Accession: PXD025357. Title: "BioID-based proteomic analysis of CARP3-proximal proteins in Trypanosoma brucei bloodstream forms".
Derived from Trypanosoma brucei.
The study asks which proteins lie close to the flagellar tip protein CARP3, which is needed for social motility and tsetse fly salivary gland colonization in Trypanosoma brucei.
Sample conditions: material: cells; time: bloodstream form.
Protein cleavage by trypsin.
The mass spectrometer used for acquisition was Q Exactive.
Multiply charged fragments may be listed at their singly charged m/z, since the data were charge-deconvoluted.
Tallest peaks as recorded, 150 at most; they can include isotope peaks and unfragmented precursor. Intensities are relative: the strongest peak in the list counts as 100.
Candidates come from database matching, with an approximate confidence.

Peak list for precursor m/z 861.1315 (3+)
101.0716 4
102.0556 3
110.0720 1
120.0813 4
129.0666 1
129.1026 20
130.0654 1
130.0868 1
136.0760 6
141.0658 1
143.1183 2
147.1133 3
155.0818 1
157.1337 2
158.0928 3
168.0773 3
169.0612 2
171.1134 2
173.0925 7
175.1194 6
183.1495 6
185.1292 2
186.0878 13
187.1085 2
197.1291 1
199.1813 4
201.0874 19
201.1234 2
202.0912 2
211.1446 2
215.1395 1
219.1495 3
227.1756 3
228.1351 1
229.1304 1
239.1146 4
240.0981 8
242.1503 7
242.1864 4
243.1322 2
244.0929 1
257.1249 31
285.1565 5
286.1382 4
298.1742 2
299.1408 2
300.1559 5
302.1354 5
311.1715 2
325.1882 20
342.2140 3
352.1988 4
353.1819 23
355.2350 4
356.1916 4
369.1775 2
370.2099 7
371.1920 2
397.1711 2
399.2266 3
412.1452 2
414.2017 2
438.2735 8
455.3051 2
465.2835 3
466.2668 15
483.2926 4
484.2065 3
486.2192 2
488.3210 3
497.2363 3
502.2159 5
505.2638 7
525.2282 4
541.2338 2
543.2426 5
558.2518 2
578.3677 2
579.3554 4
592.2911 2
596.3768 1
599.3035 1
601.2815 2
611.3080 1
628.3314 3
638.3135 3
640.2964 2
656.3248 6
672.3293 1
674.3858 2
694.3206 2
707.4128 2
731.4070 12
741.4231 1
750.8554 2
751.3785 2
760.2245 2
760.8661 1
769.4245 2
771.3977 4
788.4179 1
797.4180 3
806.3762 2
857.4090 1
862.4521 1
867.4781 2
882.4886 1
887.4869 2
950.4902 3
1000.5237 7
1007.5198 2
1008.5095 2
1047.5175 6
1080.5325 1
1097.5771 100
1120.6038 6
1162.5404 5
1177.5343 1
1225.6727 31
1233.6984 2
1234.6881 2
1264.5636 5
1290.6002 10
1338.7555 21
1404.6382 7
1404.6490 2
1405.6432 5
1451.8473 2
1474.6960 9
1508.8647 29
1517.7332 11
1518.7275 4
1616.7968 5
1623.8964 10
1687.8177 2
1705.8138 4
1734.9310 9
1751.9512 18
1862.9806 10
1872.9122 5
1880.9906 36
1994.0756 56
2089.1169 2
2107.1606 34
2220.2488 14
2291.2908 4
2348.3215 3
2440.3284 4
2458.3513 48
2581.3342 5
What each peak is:
* 175.1194 = y(1)
* 488.3210 = y(4)
* 674.3858 = y(6)
* 731.4070 = y(7)
* 186.0878 = b(2)
* 257.1249 = b(3)
* 370.2099 = b(4)
* 483.2926 = b(5)
* 596.3768 = b(6)
* 168.0773 = b(2)-H2O
* 169.0612 = b(2)-NH3
* 239.1146 = b(3)-H2O
* 240.0981 = b(3)-NH3
* 352.1988 = b(4)-H2O
* 353.1819 = b(4)-NH3
* 465.2835 = b(5)-H2O
* 466.2668 = b(5)-NH3
* 578.3677 = b(6)-H2O
* 579.3554 = b(6)-NH3
* 707.4128 = b(7)-H2O
* 950.4902 = b(9)-H2O
* 1007.5198 = b(10)-H2O
* 1008.5095 = b(10)-NH3
* 1120.6038 = b(11)-H2O
* 101.0716 = a(1)
* 158.0928 = a(2)
* 229.1304 = a(3)
* 342.2140 = a(4)
* 242.1503 = internal GAL
* 244.0929 = internal GGE
* 286.1382 = internal DGI
* 300.1559 = internal GEI
* 355.2350 = internal GALL
* 371.1920 = internal LEQ
* 399.2266 = internal DGII
* 414.2017 = internal QDGI
* 486.2192 = internal LEQD
* 102.0556 = imm E
Best candidate: QGALLLEQDGIIKPWM(cam)GGEISLR
Certainty: 15%
Not ruled out: QGALLLEQDGIIK(cam)PWMGGEISLR 15%; QGALLLEQDGIIKPWMGGE(cam)ISLR 5%; other 65%
The fragments leave the site open.